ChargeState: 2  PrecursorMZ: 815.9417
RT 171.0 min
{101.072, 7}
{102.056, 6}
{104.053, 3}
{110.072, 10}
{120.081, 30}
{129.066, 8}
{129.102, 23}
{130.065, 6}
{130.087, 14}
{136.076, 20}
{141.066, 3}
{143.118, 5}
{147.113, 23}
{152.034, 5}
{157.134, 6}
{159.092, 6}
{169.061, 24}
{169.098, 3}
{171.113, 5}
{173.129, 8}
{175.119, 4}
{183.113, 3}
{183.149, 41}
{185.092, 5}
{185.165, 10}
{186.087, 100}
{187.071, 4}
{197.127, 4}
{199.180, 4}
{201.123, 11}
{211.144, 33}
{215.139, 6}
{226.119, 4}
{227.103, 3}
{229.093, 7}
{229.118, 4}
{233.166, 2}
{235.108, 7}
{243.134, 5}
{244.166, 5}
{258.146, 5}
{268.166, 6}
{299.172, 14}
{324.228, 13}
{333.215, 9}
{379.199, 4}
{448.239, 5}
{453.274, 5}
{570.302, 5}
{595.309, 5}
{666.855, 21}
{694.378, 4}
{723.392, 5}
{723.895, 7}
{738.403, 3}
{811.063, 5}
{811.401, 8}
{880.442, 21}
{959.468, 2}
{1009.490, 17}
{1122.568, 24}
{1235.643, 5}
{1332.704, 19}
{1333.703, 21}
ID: GQLPILEGEVFDSVK
ID confidence: 0.99
Calculated monoisotopic mass: 1629.8614 Da
Precursor mass error: +4.6 ppm
Explained intensity: 75%
Bond coverage: 11 of 14
Protein match: Nucleoside diphosphate phosphatase ENTPD5 (ENTPD5, O75356)
Location: 73-87
Taxon: Homo sapiens
Neutral mass: 1629.869 Da
Residues the ladder does not order: G1-Q2, G8-E9, S13-V14
Fragment assignments:
- 101.07: imm. Q
- 102.06: imm. E
- 120.08: imm. F
- 129.10: y1-H2O
- 130.09: y1-NH3
- 147.11: y1
- 169.06: b2-NH3
- 183.15: internal LP-CO
- 186.09: b2
- 187.07: internal EG
- 201.12: internal EV-CO
- 211.14: internal LP
- 215.14: internal LE-CO
- 229.12: internal EV
- 243.13: internal LE
- 299.17: b3
- 324.23: internal LPI
- 333.22: y3
- 379.20: b4-NH3
- 448.24: y4
- 453.27: internal PILE
- 595.31: y5
- 666.86: y12 2+
- 694.38: y6
- 723.39: y13 2+
- 723.90: y13 2+ iso1
- 880.44: y8
- 1009.49: y9
- 1122.57: y10
- 1235.64: y11
- 1332.70: y12
- 1333.70: y12 iso1

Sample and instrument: organism=Homo sapiens. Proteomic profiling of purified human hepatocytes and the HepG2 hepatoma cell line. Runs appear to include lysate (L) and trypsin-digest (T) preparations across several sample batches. Sample conditions: method: Q Exactive, LC-MS/MS. The method of fragmentation was HCD.